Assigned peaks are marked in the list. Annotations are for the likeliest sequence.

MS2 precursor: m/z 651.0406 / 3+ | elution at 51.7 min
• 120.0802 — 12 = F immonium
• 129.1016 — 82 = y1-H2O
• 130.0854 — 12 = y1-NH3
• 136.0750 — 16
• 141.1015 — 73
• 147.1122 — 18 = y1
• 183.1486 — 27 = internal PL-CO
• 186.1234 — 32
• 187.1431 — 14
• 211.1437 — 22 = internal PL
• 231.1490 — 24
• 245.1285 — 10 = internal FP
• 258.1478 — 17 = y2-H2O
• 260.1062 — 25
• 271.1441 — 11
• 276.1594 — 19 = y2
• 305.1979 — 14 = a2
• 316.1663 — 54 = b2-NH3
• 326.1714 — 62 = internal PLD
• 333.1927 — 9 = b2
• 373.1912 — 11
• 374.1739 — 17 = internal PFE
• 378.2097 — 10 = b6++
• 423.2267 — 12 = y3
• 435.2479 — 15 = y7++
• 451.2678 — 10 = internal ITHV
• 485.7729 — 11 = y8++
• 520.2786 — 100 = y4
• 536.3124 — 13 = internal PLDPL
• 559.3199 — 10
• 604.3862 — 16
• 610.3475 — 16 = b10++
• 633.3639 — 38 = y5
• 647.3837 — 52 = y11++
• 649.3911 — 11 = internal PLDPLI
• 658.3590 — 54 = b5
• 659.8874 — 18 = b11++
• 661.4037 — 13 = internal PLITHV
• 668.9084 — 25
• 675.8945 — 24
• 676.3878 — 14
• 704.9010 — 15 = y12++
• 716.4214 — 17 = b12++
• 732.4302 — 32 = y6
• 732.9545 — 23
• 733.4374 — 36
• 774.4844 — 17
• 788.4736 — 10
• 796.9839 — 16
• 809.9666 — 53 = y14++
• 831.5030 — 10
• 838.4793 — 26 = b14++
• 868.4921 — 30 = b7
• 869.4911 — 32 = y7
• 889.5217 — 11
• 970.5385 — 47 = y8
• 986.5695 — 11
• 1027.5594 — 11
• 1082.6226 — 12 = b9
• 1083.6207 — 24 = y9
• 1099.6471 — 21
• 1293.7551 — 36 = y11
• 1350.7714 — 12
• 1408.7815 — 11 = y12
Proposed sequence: K[Carbamidomethyl]FPLDPLITHVLPFEK, medium, 75% or [Carbamidomethyl]-KFPLDPLITHVLPFEK, very low, 15%
Protein: Alcohol dehydrogenase 1 (Adh1, P00329)
Position in protein: 340-355

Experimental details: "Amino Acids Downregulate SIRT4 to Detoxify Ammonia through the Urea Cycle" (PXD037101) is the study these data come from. Species: Mus musculus. Sample details: material: liver; extract: carbamyl-lysine peptide immunoenrichment. Cleavage enzyme: trypsin. MS2 spectra: HCD, acquired on Orbitrap Fusion Lumos.